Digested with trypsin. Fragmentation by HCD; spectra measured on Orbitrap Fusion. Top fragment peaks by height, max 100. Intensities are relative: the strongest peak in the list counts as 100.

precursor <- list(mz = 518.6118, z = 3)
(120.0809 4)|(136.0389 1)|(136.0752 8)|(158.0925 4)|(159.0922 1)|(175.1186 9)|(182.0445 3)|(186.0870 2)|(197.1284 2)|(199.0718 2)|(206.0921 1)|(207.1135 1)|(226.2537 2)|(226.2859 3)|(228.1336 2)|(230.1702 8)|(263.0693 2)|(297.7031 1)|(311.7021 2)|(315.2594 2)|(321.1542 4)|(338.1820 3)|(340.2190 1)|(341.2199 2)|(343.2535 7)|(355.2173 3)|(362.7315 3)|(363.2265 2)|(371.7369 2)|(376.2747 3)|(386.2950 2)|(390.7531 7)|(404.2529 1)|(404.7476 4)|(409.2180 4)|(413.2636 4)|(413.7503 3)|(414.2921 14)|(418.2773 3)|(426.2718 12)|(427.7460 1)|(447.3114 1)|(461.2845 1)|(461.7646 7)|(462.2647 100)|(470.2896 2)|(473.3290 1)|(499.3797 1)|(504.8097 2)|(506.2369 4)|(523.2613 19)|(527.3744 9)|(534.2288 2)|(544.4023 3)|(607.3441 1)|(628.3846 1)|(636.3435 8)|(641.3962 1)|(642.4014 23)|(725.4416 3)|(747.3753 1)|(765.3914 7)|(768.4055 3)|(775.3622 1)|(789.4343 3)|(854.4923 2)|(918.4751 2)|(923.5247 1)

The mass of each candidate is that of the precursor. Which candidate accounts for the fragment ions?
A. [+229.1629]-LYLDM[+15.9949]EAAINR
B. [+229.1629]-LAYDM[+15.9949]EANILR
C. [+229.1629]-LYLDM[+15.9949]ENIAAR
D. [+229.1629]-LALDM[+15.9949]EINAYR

The peptide is [+229.1629]-LALDM[+15.9949]EINAYR (D). Totals of matched b and y ions: 2 for A, 3 for B, 2 for C and 12 for D.

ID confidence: 0.99
Marked peaks: 136.0752 [Y immonium], 158.0925 [y1-NH3], 175.1186 [y1], 230.1702 [cleaved tag], 315.2594 [a1], 321.1542 [y2-NH3], 338.1820 [y2], 343.2535 [b1], 386.2950 [a2], 409.2180 [y3], 414.2921 [b2], 499.3797 [a3], 506.2369 [y4-NH3], 523.2613 [y4], 527.3744 [b3], 636.3435 [y5], 642.4014 [b4], 725.4416 [b5-CH4SO], 747.3753 [y6-H2O], 765.3914 [y6], 789.4343 [b5], 918.4751 [b6]